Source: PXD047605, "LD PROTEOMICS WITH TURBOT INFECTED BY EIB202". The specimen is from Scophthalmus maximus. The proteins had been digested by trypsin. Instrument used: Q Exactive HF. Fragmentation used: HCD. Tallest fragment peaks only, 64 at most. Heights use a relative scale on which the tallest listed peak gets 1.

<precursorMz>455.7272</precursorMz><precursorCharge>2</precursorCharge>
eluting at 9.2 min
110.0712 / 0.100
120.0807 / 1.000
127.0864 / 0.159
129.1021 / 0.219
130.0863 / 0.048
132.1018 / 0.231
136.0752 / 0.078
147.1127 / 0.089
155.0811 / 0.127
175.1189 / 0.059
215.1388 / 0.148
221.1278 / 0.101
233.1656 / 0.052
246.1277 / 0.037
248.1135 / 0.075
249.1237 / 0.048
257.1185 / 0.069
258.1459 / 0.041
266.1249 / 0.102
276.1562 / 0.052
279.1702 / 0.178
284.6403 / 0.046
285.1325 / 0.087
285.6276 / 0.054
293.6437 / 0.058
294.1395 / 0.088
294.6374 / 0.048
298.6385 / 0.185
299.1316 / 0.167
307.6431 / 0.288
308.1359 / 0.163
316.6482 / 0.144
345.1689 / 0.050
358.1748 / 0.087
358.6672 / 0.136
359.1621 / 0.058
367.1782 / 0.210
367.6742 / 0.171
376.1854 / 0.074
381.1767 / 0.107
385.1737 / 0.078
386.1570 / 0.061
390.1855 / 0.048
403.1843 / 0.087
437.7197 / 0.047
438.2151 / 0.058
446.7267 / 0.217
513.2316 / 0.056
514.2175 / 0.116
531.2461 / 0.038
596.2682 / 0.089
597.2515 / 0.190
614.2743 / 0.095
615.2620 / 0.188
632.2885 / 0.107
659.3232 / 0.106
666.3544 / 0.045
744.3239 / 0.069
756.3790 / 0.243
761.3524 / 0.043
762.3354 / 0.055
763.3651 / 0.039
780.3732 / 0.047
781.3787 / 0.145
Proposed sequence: QHHQTFL
ID confidence: probable
Other candidates: none close
Modifications: none
Molecular formula: C41H59N13O11
Precursor error: -6.4 ppm
Bond coverage: 5 of 6
Precursor neutral mass: 909.440 Da
Residues whose order the peaks leave open: Q1-H2
Peak labels: y1 (132.1018), y2 (279.1702), b2 (266.1249), b3 (403.1843), b4 (531.2461), b5 (632.2885), b5 2+ (316.6482), b6 2+ (390.1855), b2-H2O (248.1135), b3-H2O (385.1737), b3-NH3 (386.1570), b4-H2O (513.2316), b4-NH3 (514.2175), b4-H2O 2+ (257.1185), b5-H2O (614.2743), b5-NH3 (615.2620), b5-H2O 2+ (307.6431), b5-NH3 2+ (308.1359), b6-H2O (761.3524), b6-NH3 (762.3354), b6-H2O 2+ (381.1767), precursor-H2O 2+ (446.7267), internal-TF-CO (221.1278), internal-TF (249.1237), H immonium (110.0712), F immonium (120.0807)